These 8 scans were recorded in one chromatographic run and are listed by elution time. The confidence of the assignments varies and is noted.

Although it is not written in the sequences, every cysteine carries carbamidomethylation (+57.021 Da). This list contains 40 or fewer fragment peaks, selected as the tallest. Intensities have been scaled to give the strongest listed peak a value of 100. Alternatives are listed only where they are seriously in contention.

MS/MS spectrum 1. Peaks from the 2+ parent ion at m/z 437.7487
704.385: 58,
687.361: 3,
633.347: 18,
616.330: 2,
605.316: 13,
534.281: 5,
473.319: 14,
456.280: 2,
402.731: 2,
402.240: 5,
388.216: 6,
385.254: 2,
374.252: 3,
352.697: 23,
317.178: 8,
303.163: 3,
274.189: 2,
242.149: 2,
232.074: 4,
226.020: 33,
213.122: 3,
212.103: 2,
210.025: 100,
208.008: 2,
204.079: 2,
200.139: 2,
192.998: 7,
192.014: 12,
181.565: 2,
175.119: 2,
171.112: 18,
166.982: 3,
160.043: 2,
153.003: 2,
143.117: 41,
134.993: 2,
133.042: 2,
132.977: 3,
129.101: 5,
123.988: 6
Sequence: AVACAKRV
Match probability: 0.75
Other possibilities: none of these [0.25]
Ions assigned: 133.042 (imm C(cam)); 143.117 (a2); 171.112 (b2); 200.139 (int(AK)); 204.079 (int(AC-CO)); 232.074 (int(AC)); 242.149 (b3); 274.189 (y2); 317.178 (y5++); 352.697 (y6++); 385.254 (y3-NH3); 473.319 (y4); 633.347 (y5); 687.361 (y6-NH3); 704.385 (y6)

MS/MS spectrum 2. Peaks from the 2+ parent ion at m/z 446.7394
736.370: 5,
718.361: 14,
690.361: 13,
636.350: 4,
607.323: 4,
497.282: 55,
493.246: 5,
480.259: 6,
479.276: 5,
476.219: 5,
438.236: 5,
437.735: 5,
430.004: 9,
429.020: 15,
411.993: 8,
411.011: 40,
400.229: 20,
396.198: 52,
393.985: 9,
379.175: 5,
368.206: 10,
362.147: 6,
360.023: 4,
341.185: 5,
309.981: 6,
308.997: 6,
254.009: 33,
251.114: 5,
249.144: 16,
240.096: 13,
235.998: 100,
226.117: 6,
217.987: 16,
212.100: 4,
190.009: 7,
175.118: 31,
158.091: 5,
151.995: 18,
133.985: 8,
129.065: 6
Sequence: (pyro)-QGARPQPR
Match probability: 0.80
Other possibilities: none of these [0.20]
Ions assigned: 129.065 (int(GA)); 158.091 (y1-NH3); 175.118 (y1); 212.100 (a3); 226.117 (int(PQ)); 240.096 (b3); 249.144 (y4++); 379.175 (b4-NH3); 396.198 (b4); 400.229 (y3); 437.735 (prec-H2O++); 438.236 (prec-H2O++ 13C); 476.219 (b5-NH3); 480.259 (y4-NH3); 493.246 (b5); 497.282 (y4); 636.350 (y5-NH3); 690.361 (a7); 718.361 (b7)

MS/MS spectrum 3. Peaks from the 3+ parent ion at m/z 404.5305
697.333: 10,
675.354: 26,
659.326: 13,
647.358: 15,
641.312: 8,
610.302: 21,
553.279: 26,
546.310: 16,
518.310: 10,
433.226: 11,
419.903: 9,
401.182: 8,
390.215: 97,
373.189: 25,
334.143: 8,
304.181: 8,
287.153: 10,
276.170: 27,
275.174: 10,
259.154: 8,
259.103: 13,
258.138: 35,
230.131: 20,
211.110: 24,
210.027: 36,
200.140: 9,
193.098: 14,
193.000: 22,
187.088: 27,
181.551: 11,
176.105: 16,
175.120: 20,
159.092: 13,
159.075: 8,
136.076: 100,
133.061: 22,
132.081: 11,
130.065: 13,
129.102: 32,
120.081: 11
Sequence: AKWESGYNTR
Match probability: 0.99
Ions assigned: 136.076 (imm Y); 159.092 (imm W); 175.120 (y1); 200.140 (b2); 258.138 (b4++); 276.170 (y2); 373.189 (y3-NH3); 390.215 (y3); 553.279 (y4); 610.302 (y5); 641.312 (b6-H2O); 659.326 (b6); 697.333 (y6)

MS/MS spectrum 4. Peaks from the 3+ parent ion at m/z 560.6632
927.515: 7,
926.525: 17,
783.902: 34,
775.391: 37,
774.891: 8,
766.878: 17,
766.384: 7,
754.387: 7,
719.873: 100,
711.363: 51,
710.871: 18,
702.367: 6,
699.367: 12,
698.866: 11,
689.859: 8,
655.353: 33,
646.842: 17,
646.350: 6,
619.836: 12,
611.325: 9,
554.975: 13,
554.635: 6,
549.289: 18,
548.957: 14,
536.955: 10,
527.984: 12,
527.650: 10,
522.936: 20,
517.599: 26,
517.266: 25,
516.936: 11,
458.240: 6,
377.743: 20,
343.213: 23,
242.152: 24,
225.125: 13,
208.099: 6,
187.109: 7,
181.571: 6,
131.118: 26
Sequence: none found

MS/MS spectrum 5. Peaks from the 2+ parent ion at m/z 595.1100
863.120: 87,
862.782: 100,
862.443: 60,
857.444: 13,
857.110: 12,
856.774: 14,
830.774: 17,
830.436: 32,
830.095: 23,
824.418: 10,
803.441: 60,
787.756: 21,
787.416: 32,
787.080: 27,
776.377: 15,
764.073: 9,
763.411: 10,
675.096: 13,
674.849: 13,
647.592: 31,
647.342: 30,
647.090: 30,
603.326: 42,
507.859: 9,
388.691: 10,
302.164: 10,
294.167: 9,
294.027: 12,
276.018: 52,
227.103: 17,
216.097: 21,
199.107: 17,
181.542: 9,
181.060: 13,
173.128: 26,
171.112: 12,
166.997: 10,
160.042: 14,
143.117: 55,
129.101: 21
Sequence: unidentified

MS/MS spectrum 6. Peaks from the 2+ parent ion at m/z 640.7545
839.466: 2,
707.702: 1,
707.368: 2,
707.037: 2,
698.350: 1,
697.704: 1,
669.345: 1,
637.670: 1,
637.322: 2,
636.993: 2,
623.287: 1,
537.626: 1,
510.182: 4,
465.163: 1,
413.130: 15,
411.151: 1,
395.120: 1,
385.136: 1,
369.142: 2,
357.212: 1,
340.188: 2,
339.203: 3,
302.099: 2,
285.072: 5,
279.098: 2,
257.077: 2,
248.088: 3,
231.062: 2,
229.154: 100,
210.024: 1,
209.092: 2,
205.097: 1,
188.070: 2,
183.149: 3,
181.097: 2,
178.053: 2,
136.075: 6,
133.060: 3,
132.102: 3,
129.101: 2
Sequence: GDYGSNYLYDN
Match probability: 0.40
Other possibilities: none of these [0.60]
Ions assigned: 133.060 (y1); 136.075 (imm Y); 231.062 (y2-NH3); 248.088 (y2); 411.151 (y3)

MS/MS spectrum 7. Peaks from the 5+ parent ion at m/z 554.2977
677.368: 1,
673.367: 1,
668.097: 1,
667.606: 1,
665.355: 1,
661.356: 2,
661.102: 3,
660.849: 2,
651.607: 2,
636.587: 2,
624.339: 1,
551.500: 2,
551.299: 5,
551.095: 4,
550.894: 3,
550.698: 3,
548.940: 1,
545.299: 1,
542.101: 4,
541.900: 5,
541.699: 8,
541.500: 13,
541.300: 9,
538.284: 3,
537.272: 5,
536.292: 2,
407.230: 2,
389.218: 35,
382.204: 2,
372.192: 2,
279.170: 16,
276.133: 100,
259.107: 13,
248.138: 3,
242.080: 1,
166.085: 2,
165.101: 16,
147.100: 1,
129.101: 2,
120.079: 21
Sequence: unidentified

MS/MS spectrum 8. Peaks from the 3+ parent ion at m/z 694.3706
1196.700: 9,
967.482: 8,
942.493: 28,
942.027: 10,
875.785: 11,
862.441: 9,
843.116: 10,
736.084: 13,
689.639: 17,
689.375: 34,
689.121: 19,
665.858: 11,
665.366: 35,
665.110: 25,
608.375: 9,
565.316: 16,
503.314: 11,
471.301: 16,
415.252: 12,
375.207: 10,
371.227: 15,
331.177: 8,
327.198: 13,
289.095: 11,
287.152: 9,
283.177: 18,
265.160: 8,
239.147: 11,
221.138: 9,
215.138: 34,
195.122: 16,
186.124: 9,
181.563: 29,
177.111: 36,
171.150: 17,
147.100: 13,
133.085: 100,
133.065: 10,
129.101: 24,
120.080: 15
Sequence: not identified

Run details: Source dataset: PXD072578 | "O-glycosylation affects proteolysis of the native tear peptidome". Sample source (organism): Homo sapiens. Experimental condition: material: tear fluid; extract: endogenous peptides (10 kDa filtrate). The spectra come from peptides that were not subjected to protease digestion. For these measurements the instrument was Orbitrap Eclipse and fragmentation was done by HCD.